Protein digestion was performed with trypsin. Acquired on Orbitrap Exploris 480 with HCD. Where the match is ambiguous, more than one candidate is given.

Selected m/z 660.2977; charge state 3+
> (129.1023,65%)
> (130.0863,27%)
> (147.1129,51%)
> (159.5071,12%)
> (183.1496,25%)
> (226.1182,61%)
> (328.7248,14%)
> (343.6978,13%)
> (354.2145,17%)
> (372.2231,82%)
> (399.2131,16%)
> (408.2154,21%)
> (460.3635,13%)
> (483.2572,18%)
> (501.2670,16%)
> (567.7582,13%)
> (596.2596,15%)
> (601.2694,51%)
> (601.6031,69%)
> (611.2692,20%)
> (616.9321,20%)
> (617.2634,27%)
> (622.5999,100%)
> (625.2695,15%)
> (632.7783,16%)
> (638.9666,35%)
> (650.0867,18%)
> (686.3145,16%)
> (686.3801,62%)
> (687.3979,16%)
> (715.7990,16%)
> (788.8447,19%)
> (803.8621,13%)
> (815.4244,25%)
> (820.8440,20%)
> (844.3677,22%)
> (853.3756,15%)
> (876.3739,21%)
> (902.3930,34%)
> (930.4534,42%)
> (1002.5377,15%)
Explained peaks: {"y1-H2O": 129.10, "y1-NH3": 130.09, "y1": 147.11, "a2": 183.15, "internal PQ": 226.12, "y6++": 343.70, "y3-H2O": 354.21, "y3": 372.22, "y7-H2O++": 399.21, "y7++": 408.22, "y4-H2O": 483.26, "y4": 501.27, "y10++": 567.76, "y16+++": 622.60, "precursor-CH4SO+++": 638.97, "y6": 686.38, "y14-CH4SO++": 788.84, "y7": 815.42, "y14++": 820.84, "b8": 902.39, "y8": 930.45}
Best hit: LPQM(ox)ETEGM(ox)DEGKEPQK (confidence 99%)
Precursor mass error: +2.7 ppm | Explained intensity: 64% | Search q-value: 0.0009 | Measured neutral mass: 1977.871 Da